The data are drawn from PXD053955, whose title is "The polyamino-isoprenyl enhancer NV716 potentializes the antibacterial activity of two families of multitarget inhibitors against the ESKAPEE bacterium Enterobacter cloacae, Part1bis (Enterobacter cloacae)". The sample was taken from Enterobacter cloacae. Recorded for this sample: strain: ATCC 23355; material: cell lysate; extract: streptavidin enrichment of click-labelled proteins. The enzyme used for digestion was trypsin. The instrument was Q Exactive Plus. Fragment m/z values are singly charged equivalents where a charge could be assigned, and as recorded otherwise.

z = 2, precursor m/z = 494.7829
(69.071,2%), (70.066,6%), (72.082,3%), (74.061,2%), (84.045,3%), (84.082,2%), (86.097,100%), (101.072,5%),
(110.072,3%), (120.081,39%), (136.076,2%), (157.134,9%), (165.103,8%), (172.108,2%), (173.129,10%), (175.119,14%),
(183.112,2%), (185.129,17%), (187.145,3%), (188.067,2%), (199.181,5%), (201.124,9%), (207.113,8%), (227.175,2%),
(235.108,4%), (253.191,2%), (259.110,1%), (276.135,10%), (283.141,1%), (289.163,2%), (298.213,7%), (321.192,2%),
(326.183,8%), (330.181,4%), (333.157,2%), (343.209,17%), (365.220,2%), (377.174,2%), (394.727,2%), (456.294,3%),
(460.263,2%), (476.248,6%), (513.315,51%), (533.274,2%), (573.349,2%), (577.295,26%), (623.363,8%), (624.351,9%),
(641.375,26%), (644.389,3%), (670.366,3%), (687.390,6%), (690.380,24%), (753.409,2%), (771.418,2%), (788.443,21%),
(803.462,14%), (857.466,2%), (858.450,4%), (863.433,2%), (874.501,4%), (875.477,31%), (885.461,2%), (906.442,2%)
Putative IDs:
#1 ISFQGLPAR	0.99
Elemental formula: C45H73N13O12 | Calculated monoisotopic mass: 987.5502 Da | Precursor error: +1.1 ppm | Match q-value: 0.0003
Assignments: 70.066: imm. P; 84.045: imm. Q-NH3; 86.097: imm. L/I; 101.072: imm. Q; 120.081: imm. F; 173.129: a2+; 175.119: y1+; 183.112: b2-H2O+; 201.124: b2+; 207.113: internal SF-CO; 235.108: internal SF; 276.135: internal FQ; 321.192: y6++; 326.183: y3-NH3+; 330.181: b3-H2O+; 333.157: internal FQG; 343.209: y3+; 394.727: y7++; 456.294: y4+; 476.248: b4+; 513.315: y5+; 533.274: b5+; 624.351: y6-NH3+; 641.375: y6+; 771.418: y7-NH3+; 788.443: y7+; 857.466: y8-H2O+; 858.450: y8-NH3+; 875.477: y8+